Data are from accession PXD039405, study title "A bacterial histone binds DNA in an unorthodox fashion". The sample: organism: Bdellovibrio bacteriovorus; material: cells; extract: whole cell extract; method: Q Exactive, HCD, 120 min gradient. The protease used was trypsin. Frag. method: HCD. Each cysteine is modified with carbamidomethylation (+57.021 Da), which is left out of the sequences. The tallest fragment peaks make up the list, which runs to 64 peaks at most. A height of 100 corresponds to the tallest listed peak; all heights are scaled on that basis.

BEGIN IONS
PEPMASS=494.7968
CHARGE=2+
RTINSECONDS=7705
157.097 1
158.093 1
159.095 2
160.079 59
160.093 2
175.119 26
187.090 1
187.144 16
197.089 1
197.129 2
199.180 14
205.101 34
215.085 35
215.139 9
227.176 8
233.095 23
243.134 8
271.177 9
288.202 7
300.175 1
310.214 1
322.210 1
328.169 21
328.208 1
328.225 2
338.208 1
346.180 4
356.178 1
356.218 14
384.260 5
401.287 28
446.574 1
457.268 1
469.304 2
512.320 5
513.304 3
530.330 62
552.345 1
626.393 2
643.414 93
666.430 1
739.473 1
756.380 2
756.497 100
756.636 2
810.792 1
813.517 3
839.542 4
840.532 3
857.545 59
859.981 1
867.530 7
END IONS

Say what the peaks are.
158.093 y1-NH3, 175.119 y1, 187.144 internal-TL-CO, 197.129 internal-TL-H2O, 199.180 internal-LL-CO, 205.101 a2, 215.085 b2-H2O, 215.139 internal-TL, 227.176 internal-LL, 233.095 b2, 243.134 internal-LE, 271.177 y2-NH3, 288.202 y2, 310.214 internal-TLL-H2O, 322.210 y5 2+, 328.169 b3-H2O, 328.225 internal-TLL, 338.208 internal-LLE-H2O, 346.180 b3, 356.218 internal-LLE, 384.260 y3-NH3, 401.287 y3, 457.268 internal-TLLE, 469.304 internal-LLEL, 512.320 y4-H2O, 513.304 y4-NH3, 530.330 y4, 626.393 y5-NH3, 643.414 y5, 739.473 y6-NH3, 756.497 y6, 839.542 y7-H2O, 857.545 y7

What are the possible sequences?
MTLLELIR
ID confidence: confident

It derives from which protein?
Probable nicotinate-nucleotide pyrophosphorylase [carboxylating] (AZI87_01325, A0A161PCW4, Bdellovibrio bacteriovorus), residues 1 to 8 (other genes whose proteins hold it: 2).

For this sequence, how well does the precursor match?
That is an error of +0.4 ppm, since the calculated m/z is 494.7966.

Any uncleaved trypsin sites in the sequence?
None.

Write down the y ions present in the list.
y1, y2, y3, y4, y5, y6 and y7.